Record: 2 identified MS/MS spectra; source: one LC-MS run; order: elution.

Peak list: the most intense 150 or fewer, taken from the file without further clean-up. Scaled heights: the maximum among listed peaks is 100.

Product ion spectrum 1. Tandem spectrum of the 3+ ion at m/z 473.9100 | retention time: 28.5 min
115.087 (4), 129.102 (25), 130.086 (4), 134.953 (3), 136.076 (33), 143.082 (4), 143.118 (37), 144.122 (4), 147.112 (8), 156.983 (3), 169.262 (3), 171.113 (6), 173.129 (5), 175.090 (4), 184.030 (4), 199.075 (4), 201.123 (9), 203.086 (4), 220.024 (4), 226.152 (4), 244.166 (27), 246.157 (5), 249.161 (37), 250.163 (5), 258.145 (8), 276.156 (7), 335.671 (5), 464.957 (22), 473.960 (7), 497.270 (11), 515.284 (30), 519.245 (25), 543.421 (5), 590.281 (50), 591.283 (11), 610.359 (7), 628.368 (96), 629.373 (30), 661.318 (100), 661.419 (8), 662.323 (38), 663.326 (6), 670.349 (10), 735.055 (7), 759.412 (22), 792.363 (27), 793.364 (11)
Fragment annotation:
int(AA-CO)	115.087
y1-H2O	129.102
y1-NH3	130.086
int(AA)	143.082
int(AV-CO)	143.118
int(AV-CO) isotope	144.122
y1	147.112
int(AV)	171.113
int(SL-CO)	173.129
int(MA-CO)	175.090
int(SL)	201.123
int(MA)	203.086
b5^2+	258.145
y2	276.156
b5-H2O	497.270
b5	515.284
y4	519.245
y5	590.281
y5 isotope	591.283
b6-H2O	610.359
b6	628.368
b6 isotope	629.373
y6	661.318
y6 isotope	662.323
y6 2nd isotope	663.326
b7	759.412
y7	792.363
y7 isotope	793.364
Putative peptide: KAVESLMAANEEK [99%]
Molecular formula: C59H102N16O22S | Precursor error: +0.5 ppm | Backbone bonds with an ion: 7 of 12 | From protein: Liprin-beta-1 (PPFIBP1, Q86W92) | Protein positions: 310-322 | Protein's organism: Homo sapiens | Observed mass: 1418.708 Da

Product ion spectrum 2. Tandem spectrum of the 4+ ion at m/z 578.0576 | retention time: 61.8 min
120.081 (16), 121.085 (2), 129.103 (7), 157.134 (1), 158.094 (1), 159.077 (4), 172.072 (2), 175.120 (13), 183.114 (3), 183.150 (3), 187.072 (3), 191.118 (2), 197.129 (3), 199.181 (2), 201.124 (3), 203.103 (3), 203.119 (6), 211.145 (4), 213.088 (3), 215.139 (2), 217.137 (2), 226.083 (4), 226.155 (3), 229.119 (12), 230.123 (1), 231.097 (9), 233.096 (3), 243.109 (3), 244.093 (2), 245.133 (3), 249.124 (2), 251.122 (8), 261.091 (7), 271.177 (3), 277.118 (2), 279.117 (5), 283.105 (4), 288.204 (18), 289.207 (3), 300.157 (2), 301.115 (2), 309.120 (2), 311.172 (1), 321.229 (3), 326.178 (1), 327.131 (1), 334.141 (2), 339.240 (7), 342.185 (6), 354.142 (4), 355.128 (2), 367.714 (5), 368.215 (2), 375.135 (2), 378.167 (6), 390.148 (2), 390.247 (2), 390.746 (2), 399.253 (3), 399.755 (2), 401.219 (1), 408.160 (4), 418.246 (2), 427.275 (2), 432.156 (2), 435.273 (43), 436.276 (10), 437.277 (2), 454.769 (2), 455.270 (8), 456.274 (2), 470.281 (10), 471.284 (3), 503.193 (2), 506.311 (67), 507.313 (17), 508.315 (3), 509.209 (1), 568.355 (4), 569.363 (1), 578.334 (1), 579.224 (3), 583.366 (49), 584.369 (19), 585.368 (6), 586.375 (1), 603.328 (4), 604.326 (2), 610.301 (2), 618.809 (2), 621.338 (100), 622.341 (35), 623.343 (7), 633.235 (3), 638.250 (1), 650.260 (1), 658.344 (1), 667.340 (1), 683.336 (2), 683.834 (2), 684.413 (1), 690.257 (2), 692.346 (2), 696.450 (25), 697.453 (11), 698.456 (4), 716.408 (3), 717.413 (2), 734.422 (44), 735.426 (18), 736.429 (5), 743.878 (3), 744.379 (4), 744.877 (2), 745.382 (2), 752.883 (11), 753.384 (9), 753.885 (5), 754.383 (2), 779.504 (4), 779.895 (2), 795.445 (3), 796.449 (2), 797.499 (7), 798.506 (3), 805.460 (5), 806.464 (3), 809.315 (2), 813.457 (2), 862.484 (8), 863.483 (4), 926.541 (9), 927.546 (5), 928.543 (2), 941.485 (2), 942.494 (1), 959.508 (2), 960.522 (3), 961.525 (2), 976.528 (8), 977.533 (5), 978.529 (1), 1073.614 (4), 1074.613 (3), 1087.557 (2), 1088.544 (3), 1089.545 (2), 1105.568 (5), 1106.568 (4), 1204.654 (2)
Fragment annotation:
imm F	120.081
imm F isotope	121.085
y1-NH3	158.094
int(DA-CO)	159.077
int(NG)	172.072
y1	175.120
int(PI-CO)	183.150
int(DA)	187.072
int(IT-H2O)	197.129
int(LD-CO)	201.124
int(TE-CO)	203.103
int(PI)	211.145
int(TE-H2O)	213.088
int(IT)	215.139
int(IM-CO)	217.137
int(EN-H2O)	226.083
b2	226.155
int(LD)	229.119
int(LD) isotope	230.123
int(TE)	231.097
int(ME-CO)	233.096
int(NGA)	243.109
int(EN)	244.093
int(IM)	245.133
int(EF-CO)	249.124
int(FM-CO)	251.122
int(ME)	261.091
y2-NH3	271.177
int(EF)	277.118
int(FM)	279.117
int(ENG-H2O)	283.105
y2	288.204
y2 isotope	289.207
int(ALD)	300.157
int(ENG)	301.115
y5^2+	311.172
b3-H2O	321.229
int(DAF)	334.141
b3	339.240
int(PIM)	342.185
y6^2+	367.714
y6^2+ isotope	368.215
int(MEN)	375.135
int(TEF)	378.167
int(EFM-H2O)	390.148
b7-H2O^2+	390.247
b7-H2O^2+ isotope	390.746
b7^2+	399.253
b7^2+ isotope	399.755
int(EFM)	408.160
y3-NH3	418.246
int(MENG)	432.156
y3	435.273
y3 isotope	436.276
y3 2nd isotope	437.277
b8-H2O^2+	454.769
int(PIMI)	455.270
int(PIMI) isotope	456.274
b4	470.281
b4 isotope	471.284
y4	506.311
y4 isotope	507.313
y4 2nd isotope	508.315
int(TEFM)	509.209
int(PIMII)	568.355
int(PIMII) isotope	569.363
b5	583.366
b5 isotope	584.369
b5 2nd isotope	585.368
b5 3rd isotope	586.375
y5-H2O	603.328
y11^2+	618.809
y5	621.338
y5 isotope	622.341
y5 2nd isotope	623.343
b11-H2O^2+	658.344
y12-H2O^2+	683.336
y12-NH3^2+	683.834
y12^2+	692.346
b6	696.450
b6 isotope	697.453
b6 2nd isotope	698.456
y6-H2O	716.408
y6-H2O isotope	717.413
y6	734.422
y6 isotope	735.426
y6 2nd isotope	736.429
b13-H2O^2+	743.878
b13-H2O^2+ isotope	744.379
b13-H2O^2+ 2nd isotope	744.877
b13-H2O^2+ 3rd isotope	745.382
b13^2+	752.883
b13^2+ isotope	753.384
b13^2+ 2nd isotope	753.885
b13^2+ 3rd isotope	754.383
b14-NH3^2+	779.895
b7	797.499
b7 isotope	798.506
y7	805.460
y7 isotope	806.464
y8	862.484
y8 isotope	863.483
b8	926.541
b8 isotope	927.546
b8 2nd isotope	928.543
y9	976.528
y9 isotope	977.533
y9 2nd isotope	978.529
b9	1073.614
b9 isotope	1074.613
y10-H2O	1087.557
y10-NH3	1088.544
y10-NH3 isotope	1089.545
y10	1105.568
y10 isotope	1106.568
b10	1204.654
Putative peptide: KPIMIITEFMENGALDAFLR [99%]
Molecular formula: C105H169N25O29S2 | Precursor error: +2.3 ppm | Backbone bonds with an ion: 18 of 19 | From protein: Ephrin type-A receptor 1 (EPHA1, P21709) | Protein positions: 696-715 | Protein's organism: Homo sapiens | Observed mass: 2308.201 Da

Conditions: Sample organism: Homo sapiens. Proteolytic enzyme: trypsin. Fragmentation technique: HCD.